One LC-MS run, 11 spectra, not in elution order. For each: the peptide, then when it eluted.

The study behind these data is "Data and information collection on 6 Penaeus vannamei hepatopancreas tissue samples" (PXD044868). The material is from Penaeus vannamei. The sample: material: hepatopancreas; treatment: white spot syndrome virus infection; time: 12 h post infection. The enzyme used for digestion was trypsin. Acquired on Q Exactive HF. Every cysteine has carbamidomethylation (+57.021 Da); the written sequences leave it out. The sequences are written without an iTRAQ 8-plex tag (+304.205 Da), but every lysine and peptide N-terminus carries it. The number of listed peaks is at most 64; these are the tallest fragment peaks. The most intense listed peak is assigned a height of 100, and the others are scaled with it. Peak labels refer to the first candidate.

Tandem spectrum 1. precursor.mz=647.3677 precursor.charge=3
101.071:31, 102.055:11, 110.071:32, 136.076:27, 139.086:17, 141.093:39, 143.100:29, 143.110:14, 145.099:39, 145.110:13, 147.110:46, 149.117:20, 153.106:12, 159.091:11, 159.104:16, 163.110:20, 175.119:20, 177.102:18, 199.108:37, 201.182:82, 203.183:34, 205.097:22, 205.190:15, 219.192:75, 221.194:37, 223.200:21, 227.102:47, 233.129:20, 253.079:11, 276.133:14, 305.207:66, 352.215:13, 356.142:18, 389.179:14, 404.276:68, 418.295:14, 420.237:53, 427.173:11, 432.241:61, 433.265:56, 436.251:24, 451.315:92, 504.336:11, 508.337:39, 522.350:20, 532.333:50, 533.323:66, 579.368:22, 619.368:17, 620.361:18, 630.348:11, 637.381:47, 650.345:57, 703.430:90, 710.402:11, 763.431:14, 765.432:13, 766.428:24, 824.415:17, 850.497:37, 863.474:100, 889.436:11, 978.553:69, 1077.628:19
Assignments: {"y5": 863.474, "y1": 451.315, "b4": 703.430, "b6": 978.553, "b2": 533.323, "y5++": 432.241, "b1": 420.237, "y3": 637.381, "y2": 508.337, "b5": 850.497, "imm Q": 101.071, "y4": 766.428, "b7": 1077.628, "y3-NH3": 620.361, "int(PEE)": 356.142, "y3-H2O": 619.368, "imm E": 102.055}
Candidates:
1) DLIGFQVPEEGK: 0.99
Eluted at 44.7 min

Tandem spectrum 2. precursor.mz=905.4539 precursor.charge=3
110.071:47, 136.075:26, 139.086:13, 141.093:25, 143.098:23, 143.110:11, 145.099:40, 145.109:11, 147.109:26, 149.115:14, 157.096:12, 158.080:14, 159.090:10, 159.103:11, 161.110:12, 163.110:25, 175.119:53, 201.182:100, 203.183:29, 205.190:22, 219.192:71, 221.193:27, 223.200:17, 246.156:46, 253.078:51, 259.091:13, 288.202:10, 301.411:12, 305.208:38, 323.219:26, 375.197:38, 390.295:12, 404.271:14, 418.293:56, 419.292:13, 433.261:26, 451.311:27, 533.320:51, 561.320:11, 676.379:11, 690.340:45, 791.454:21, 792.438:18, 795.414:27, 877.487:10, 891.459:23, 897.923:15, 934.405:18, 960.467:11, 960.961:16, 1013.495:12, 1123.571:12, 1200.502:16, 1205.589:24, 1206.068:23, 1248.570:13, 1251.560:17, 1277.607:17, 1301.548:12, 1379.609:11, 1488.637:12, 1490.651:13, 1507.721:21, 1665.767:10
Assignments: {"b1": 418.293, "y1": 175.119, "b2": 533.320, "imm H": 110.071, "y2": 246.156, "y6": 690.340, "y3": 375.197, "b4": 795.414, "y8": 934.405, "y10": 1200.502, "y13++ isotope": 960.961, "y11": 1301.548, "a1": 390.295, "y13++": 960.467, "imm W": 159.090}
Candidates:
1) IDFDKWTHEEDLSDEAR: 0.99
Eluted at 42.2 min

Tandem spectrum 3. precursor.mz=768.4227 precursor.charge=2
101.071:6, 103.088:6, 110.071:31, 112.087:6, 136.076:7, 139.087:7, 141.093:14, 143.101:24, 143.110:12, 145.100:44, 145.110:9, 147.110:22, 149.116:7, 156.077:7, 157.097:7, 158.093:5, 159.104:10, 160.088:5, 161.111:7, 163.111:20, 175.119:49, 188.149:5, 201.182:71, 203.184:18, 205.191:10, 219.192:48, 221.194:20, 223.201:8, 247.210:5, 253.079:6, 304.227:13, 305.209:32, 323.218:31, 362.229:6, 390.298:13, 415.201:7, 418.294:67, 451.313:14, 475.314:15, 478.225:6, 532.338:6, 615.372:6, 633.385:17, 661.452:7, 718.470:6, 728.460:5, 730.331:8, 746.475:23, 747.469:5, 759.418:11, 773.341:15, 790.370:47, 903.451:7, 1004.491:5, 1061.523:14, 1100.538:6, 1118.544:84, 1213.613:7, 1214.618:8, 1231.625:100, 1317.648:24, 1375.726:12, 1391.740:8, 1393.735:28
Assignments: {"y11": 1118.544, "b1": 418.294, "y1": 175.119, "y7": 790.370, "b5": 746.475, "b4": 633.385, "b2": 475.314, "y7-NH3": 773.341, "y10": 1061.523, "a1": 390.298, "precursor-H2O++": 759.418, "y8": 903.451, "imm Q": 101.071, "y4": 478.225, "imm R-NH3": 112.087, "y11-H2O": 1100.538, "a5": 718.470, "b4-H2O": 615.372, "b3": 532.338, "y9": 1004.491, "b5-H2O": 728.460, "y1-NH3": 158.093}
Candidates:
1) LGGTLPSQSSER: 0.99
Eluted at 31.5 min

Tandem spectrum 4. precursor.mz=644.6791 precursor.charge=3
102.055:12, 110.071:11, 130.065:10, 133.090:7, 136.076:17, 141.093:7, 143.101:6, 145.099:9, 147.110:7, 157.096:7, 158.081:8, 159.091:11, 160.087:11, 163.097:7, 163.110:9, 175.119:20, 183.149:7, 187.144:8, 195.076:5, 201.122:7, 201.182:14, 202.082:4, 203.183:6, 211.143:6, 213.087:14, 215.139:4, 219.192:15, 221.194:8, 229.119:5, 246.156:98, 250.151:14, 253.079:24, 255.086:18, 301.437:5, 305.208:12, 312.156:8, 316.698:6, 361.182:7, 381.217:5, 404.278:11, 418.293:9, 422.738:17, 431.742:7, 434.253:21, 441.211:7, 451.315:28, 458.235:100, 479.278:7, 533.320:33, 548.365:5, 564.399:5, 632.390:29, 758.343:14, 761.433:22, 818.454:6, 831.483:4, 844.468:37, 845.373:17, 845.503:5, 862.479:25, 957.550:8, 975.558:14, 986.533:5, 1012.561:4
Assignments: {"y2": 246.156, "b5-H2O": 844.468, "b2": 533.320, "b3": 632.390, "b5": 862.479, "b4": 761.433, "b1": 434.253, "y1": 175.119, "b6": 975.558, "imm E": 102.055, "b6-H2O": 957.550, "int(SGG)": 202.082}
Candidates:
1) EVVETLLSGGADPNAR: 0.99
Eluted at 51.2 min

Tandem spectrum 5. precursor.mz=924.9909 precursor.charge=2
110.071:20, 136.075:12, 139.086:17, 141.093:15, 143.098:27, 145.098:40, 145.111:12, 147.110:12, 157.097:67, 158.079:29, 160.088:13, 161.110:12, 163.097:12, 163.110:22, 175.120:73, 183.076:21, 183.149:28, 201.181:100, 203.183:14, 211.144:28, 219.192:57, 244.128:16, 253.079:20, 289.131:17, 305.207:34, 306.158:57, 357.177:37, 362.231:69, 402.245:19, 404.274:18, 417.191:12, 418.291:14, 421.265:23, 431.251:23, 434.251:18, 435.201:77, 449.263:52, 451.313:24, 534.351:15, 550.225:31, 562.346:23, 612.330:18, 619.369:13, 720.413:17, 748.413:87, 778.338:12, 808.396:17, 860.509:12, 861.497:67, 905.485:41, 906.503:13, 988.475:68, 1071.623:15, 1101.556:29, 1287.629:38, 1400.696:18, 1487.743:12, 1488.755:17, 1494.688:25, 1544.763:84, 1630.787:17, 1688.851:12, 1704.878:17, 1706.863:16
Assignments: {"b5": 748.413, "y3": 435.201, "y1": 175.120, "b1": 362.231, "y8": 988.475, "b6": 861.497, "y2": 306.158, "b2": 449.263, "y11": 1287.629, "y4": 550.225, "y9": 1101.556, "int(LP)": 211.144, "int(LP-CO)": 183.149, "b3": 562.346, "b2-H2O": 431.251, "a2": 421.265, "y12": 1400.696, "a5": 720.413, "y13 isotope": 1488.755, "y2-NH3": 289.131, "a3": 534.351, "b8": 1071.623, "b4": 619.369, "y13": 1487.743, "y6": 778.338, "y3-H2O": 417.191}
Candidates:
1) GSLGELPIVEDEMR: 0.99
Eluted at 49.5 min

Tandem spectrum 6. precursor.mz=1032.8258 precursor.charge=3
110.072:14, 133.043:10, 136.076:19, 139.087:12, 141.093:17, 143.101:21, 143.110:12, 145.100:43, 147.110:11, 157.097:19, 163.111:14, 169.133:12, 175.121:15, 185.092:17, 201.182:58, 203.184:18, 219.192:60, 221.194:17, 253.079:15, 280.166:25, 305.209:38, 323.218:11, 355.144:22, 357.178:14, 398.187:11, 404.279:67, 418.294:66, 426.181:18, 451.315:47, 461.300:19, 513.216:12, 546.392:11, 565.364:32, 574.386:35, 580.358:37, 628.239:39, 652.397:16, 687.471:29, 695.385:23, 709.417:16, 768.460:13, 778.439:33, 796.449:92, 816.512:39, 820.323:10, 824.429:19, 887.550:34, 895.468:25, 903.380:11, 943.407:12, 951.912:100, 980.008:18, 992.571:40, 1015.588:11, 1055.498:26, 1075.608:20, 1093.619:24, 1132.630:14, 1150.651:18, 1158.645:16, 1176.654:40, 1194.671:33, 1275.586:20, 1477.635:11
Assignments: {"y14++": 951.912, "b5": 796.449, "b1": 418.294, "y1": 451.315, "b7": 992.571, "b9-H2O": 1176.654, "int(PPCASD)": 628.239, "y2": 580.358, "b9": 1194.671, "b5-H2O": 778.439, "b2": 565.364, "y6": 1055.498, "y5": 895.468, "b8": 1093.619, "y3": 695.385, "int(PPC)": 355.144, "b8-H2O": 1075.608, "y8": 1275.586, "y4": 824.429, "imm Y": 136.076, "int(SP-CO)": 157.097, "int(PPCA)": 426.181, "int(SP)": 185.092, "b4": 709.417, "b3": 652.397, "a5": 768.460, "y14-NH3++": 943.407, "int(PPCAS)": 513.216, "y13++": 903.380, "y10": 1477.635, "imm C(cam)": 133.043}
Candidates:
1) LFSGSPVTTPPCASDGYCAEDEK: 0.99
Eluted at 43.4 min

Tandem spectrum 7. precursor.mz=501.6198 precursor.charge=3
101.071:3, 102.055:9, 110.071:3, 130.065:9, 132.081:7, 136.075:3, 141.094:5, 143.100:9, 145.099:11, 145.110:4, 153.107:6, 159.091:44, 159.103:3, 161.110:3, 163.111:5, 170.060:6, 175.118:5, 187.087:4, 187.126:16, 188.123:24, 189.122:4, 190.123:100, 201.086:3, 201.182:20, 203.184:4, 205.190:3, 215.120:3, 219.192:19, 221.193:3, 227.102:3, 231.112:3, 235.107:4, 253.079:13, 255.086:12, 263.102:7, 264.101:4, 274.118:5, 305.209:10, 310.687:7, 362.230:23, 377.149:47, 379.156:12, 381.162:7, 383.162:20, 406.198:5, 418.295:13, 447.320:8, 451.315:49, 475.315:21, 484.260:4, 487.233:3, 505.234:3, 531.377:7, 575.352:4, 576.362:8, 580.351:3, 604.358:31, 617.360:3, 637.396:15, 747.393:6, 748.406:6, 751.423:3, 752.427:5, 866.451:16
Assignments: {"y1": 451.315, "imm W": 159.091, "b3": 604.358, "b1": 362.230, "b2": 475.315, "b5": 866.451, "y2": 637.396, "tag ion": 305.209, "imm E": 102.055, "a2": 447.320, "a3": 576.362, "y2-NH3++": 310.687, "y3": 752.427, "b4": 751.423}
Candidates:
1) GLEFDWK: 0.99
Eluted at 44.8 min

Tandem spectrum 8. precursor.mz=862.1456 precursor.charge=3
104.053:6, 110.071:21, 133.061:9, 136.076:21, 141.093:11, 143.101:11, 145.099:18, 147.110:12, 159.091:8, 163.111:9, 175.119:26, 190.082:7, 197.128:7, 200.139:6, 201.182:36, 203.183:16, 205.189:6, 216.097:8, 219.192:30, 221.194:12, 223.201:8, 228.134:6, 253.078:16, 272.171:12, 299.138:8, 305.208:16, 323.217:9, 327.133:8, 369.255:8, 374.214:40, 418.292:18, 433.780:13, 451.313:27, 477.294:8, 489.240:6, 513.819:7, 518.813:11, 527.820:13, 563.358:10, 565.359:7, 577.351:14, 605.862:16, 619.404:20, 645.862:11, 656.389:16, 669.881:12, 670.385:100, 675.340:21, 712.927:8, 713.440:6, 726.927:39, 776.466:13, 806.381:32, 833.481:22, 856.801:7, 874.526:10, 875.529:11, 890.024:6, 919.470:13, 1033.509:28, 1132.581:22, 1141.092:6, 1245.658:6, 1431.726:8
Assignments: {"b7++": 670.385, "y3": 374.214, "b8++": 726.927, "y7": 806.381, "y9": 1033.509, "y1": 175.119, "y10": 1132.581, "b10++": 833.481, "y6": 675.340, "b6++": 605.862, "b5++": 577.351, "y8": 919.470, "b9++": 776.466, "b2++": 433.780, "b4++": 527.820, "b4-H2O++": 518.813, "y13": 1431.726, "b1++": 369.255, "b3++": 477.294, "b11++": 890.024, "int(NL)": 228.134, "y11": 1245.658, "y4": 489.240, "int(NL-CO)": 200.139, "imm M": 104.053}
Candidates:
1) KESTVGEIVNLMSVDAQR: 0.99
Eluted at 52.4 min

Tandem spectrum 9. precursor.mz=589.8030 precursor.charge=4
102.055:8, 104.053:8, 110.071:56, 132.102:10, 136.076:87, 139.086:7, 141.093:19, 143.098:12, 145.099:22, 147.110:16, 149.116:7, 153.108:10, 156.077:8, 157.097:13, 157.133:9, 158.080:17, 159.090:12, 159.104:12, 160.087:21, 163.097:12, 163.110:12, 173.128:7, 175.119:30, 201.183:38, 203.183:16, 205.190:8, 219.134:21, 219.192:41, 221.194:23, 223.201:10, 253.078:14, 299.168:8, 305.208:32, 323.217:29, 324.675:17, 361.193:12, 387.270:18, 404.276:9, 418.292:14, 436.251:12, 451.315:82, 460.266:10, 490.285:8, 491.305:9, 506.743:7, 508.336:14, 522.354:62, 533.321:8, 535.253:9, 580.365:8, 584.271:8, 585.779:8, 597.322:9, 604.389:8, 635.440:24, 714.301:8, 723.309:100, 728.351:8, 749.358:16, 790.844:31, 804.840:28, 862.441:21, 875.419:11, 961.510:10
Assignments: {"b9++": 723.309, "imm Y": 136.076, "y1": 451.315, "y2": 522.354, "imm H": 110.071, "b10++": 804.840, "y3": 635.440, "b1": 436.251, "b4": 875.419, "b6++": 535.253, "b3": 728.351, "b9-H2O++": 714.301, "imm M": 104.053, "imm E": 102.055, "b7++": 585.779, "b5++": 506.743}
Candidates:
1) MYEFHGTCDYLLAK: 0.99
Eluted at 44.7 min

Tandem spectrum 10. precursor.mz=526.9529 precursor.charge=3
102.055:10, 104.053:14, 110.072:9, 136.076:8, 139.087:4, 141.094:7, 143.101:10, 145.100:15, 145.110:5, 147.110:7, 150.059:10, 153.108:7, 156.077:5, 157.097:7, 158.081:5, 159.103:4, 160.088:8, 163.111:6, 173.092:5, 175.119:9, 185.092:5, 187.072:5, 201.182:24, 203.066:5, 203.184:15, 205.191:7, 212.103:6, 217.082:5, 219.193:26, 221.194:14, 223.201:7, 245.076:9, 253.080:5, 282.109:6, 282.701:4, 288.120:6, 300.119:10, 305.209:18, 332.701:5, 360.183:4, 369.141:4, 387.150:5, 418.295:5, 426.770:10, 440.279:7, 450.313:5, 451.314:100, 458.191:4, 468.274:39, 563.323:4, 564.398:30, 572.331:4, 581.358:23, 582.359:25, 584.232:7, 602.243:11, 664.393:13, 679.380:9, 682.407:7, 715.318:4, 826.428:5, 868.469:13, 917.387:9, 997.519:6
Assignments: {"y1": 451.314, "b1": 468.274, "y2": 582.359, "b2": 581.358, "imm M": 104.053, "b5": 868.469, "b3-H2O": 664.393, "imm E": 102.055, "imm Y": 136.076, "a1": 440.279, "b3": 682.407, "b6": 997.519, "int(TAD)": 288.120, "y4": 826.428}
Candidates:
1) YLTADEMK: 0.90
Eluted at 34.9 min

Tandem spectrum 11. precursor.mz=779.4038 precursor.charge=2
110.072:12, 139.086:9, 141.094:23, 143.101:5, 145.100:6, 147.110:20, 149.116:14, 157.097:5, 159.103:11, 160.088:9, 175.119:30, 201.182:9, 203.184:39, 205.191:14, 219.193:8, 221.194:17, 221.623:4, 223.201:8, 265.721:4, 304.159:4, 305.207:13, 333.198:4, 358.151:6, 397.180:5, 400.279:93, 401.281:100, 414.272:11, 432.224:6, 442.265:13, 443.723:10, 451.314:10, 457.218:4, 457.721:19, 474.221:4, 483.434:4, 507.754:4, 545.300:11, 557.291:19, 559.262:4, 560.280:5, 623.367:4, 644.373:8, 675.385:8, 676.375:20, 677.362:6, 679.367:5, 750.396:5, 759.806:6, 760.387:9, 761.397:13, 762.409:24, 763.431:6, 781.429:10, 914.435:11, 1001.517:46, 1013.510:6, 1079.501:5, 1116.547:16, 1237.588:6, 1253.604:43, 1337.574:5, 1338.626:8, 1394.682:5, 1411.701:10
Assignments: {"y8": 1001.517, "y1": 175.119, "b2": 557.291, "b5++": 457.721, "y9": 1116.547, "b1": 442.265, "imm H": 110.072, "a1": 414.272, "b5": 914.435, "y4": 545.300, "y6": 781.429, "y5": 644.373, "b6": 1013.510, "int(GYH)": 358.151, "y6-H2O": 763.431, "y3": 432.224, "y2": 304.159, "int(GYHV)": 457.218}
Candidates:
1) HDGYHVIQER: 0.99
Eluted at 19.0 min